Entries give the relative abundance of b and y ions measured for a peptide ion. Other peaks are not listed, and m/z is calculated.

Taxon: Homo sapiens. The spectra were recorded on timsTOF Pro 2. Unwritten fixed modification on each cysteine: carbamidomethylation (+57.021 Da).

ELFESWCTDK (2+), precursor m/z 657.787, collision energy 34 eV
#1 363.187: 369 y3
#2 390.202: 466 b3
#3 519.245: 399 b4
#4 523.218: 388 y4
#5 709.297: 343 y5
#6 796.329: 999 y6
#7 925.372: 615 y7
#8 1072.440: 350 y8

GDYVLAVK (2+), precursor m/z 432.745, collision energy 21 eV
#1 246.181: 379 y2
#2 317.218: 398 y3
#3 336.119: 468 b3
#4 430.302: 620 y4
#5 435.187: 337 b4
#6 529.371: 999 y5
#7 548.271: 75 b5
#8 619.309: 278 b6
#9 692.434: 596 y6
#10 718.377: 175 b7
#11 807.461: 184 y7

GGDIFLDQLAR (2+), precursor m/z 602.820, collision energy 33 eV
#1 230.077: 336 b3
#2 246.156: 162 y2
#3 343.161: 440 b4
#4 487.299: 394 y4
#5 490.230: 315 b5
#6 602.326: 892 y5
#7 603.314: 131 b6
#8 715.410: 999 y6
#9 862.478: 752 y7
#10 975.562: 330 y8
#11 1090.589: 272 y9

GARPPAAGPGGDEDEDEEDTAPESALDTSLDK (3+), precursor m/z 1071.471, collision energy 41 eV
#1 550.310: 287 b6
#2 563.304: 266 y5
#3 588.293: 999 y11^2
#4 678.330: 396 y6
#5 689.305: 523 b15^2
#6 862.452: 358 y8
#7 875.861: 354 b18^2
#8 933.375: 261 b19^2
#9 983.898: 451 b20^2
#10 1004.491: 207 b12
#11 1019.417: 822 b21^2
#12 1067.943: 198 b22^2
#13 1104.961: 497 y20^2
#14 1132.465: 485 b23^2
#15 1175.579: 249 y11
#16 1248.560: 582 b14
#17 1347.664: 430 y13
#18 1377.603: 325 b15

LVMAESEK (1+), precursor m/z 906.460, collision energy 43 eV
#1 415.237: 695 b4
#2 563.267: 999 y5
#3 631.312: 523 b6
#4 694.308: 476 y6
#5 793.376: 847 y7